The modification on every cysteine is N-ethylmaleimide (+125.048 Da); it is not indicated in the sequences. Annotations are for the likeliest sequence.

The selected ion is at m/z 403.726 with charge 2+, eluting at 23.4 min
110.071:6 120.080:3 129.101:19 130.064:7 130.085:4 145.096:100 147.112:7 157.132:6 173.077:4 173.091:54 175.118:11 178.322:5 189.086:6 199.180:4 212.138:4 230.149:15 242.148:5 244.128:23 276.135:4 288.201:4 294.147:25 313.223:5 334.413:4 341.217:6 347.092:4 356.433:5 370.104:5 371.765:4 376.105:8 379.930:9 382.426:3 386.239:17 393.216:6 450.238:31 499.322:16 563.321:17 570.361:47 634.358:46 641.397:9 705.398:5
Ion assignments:
147.112,y1 +K
294.147,y2 +M[+15.9949]
393.216,y3 +V
450.238,y4 +G
563.321,y5 +L
634.358,y6 +A
705.398,y7 +A
173.091,b2 +TA
244.128,b3 +A
129.101,y1-18
130.085,y1-17
230.149,y2-64
276.135,y2-18
386.239,y4-64
499.322,y5-64
570.361,y6-64
641.397,y7-64
145.096,a2
242.148,int ALG
341.217,int ALGV
Best match: TAALGVM[+15.9949]K, probability 99%
Mods: oxidation on M7
Elemental formula: C34H63N9O11S
Calculated monoisotopic mass: 805.4368 Da
Backbone bonds with an ion: 7 of 7
Neutral mass: 805.437 Da

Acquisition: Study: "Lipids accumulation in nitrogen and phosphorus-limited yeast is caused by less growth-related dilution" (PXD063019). Species in the dataset: Yarrowia lipolytica and Rhodotorula toruloides. Sample details: strain: IFO0880; material: cells; method: label-free data-dependent acquisition, Orbitrap Fusion Lumos. Proteolysis: trypsin. Peptide fragmentation: HCD.